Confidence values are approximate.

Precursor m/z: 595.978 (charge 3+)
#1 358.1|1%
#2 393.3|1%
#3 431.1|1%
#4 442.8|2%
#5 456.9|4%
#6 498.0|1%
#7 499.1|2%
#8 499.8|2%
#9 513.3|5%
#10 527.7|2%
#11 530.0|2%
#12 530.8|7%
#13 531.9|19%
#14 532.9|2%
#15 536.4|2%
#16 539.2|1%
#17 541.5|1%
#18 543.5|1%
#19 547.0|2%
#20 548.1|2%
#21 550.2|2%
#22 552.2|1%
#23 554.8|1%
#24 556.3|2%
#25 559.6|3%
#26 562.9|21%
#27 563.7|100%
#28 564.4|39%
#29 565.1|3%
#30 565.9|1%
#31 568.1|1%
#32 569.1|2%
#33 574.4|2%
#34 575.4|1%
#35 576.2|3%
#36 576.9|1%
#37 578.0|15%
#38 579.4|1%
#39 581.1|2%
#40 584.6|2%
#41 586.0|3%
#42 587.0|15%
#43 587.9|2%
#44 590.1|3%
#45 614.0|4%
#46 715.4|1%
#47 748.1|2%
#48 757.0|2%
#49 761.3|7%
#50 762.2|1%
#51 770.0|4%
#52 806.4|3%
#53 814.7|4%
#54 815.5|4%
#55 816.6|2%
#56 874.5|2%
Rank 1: [TMT6plex]-YPPQQQQQQQQR [90%]
Mods: a TMT 6/10/11-plex tag on the N-terminus
Monoisotopic mass: 1784.9121 Da
Intensity explained: 1%
Organism: Homo sapiens
Precursor neutral mass: 1784.912 Da
Labelled peaks: 806.4 -> b11 2+

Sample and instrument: Sample: Homo sapiens. Sample conditions: fraction: 17. Cleavage enzyme: trypsin. Recorded with CID fragmentation (instrument: Orbitrap Fusion Lumos). Fragment tolerance: 0.5 m/z.